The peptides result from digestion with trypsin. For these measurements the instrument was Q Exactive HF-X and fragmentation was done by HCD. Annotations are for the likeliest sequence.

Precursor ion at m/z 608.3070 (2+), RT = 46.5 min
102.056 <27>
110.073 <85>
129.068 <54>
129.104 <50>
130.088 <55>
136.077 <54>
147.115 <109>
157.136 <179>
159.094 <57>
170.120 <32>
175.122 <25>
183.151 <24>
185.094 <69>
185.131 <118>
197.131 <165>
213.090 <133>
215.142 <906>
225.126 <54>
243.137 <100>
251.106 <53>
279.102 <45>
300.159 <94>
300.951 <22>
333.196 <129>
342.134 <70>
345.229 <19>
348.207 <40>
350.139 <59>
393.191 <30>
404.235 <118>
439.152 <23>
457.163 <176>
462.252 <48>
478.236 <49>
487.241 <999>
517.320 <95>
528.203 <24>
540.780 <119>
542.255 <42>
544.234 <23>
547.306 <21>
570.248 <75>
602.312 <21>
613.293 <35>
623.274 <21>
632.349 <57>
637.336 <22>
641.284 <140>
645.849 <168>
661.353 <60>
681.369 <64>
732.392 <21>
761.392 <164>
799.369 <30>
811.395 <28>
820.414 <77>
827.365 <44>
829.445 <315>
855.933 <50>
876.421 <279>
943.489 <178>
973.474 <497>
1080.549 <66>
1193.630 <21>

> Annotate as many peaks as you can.
147.115: y1 +K
333.196: y2 +W
404.235: y3 +A
517.320: y4 +I
632.349: y5 +D
761.392: y6 +E
876.421: y7 +D
973.474: y8 +P
487.241: y8++
243.137: b2 +EI
129.104: y1-H2O
130.088: y1-NH3
478.236: y8-H2O++
225.126: b2-H2O
102.056: a1
215.142: a2
157.136: internal-IA-CO
185.094: internal-PD-CO
185.131: internal-IA
213.090: internal-PD
300.159: internal-DIA
342.134: internal-PDE
457.163: internal-PDED
570.248: internal-PDEDI
641.284: internal-PDEDIA
159.094: W immonium

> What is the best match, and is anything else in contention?
EIPDEDIAWK
Match confidence: 99%

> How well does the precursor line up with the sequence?
A theoretical m/z of 608.2982 puts the error at +14.4 ppm.

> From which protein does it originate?
Fructokinase (C122C_0952, A0A9Q3SY96, Leuconostoc gasicomitatum), residues 198 to 207.

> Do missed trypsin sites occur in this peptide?
No, none.